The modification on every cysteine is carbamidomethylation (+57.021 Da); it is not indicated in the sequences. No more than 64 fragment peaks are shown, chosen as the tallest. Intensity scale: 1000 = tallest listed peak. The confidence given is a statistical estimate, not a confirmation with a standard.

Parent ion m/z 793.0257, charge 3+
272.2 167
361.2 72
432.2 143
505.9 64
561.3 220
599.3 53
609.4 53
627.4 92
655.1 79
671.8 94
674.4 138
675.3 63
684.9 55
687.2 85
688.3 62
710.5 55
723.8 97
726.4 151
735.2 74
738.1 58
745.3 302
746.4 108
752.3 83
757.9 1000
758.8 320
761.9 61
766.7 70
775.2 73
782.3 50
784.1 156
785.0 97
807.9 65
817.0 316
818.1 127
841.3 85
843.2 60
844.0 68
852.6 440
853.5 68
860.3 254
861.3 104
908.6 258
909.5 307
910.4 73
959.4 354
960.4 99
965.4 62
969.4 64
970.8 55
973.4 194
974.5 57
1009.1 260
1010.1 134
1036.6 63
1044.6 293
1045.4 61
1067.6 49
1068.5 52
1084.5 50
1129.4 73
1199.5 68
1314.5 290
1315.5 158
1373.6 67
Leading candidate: APYFTSDQGTSDAQYAIEAADR (90%)
Mods: none
Calculated monoisotopic mass: 2376.0506 Da
Mass error: +2.0 ppm
Intensity explained: 38%
Backbone bonds with an ion: 9 of 21
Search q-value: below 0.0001
Taxon: Eubacterium limosum
Observed mass: 2376.055 Da
Order taken from the database: A1-D7, Q8-T10, S11-A13, Q14-Y15, D21-R22
What each peak is:
852.6: b16^2+
817.0: b15^2+
745.3: y7
1044.6: b20^2+
1009.1: b19^2+
908.6: y8 or b17^2+
561.3: y5
973.4: b18^2+
272.2: y2-H2O or y5-H2O^2+
726.4: b14-H2O^2+
432.2: y4
674.4: y6
746.4: y7 M+1
361.2: y3
807.9: b15-H2O^2+
675.3: y6 M+1
1036.6: y9
1068.5: b10
782.3: b7

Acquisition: Species: Eubacterium limosum. Sample details: strain: ATCC 8486; genome: CP019962.1; material: cells; treatment: gamma-butyrobetaine as growth substrate; dose: 50 mM; medium: defined anaerobic low salt medium. Digest: trypsin. Instrument of acquisition: Orbitrap Fusion. Expect fragment mass errors of up to 0.5 m/z.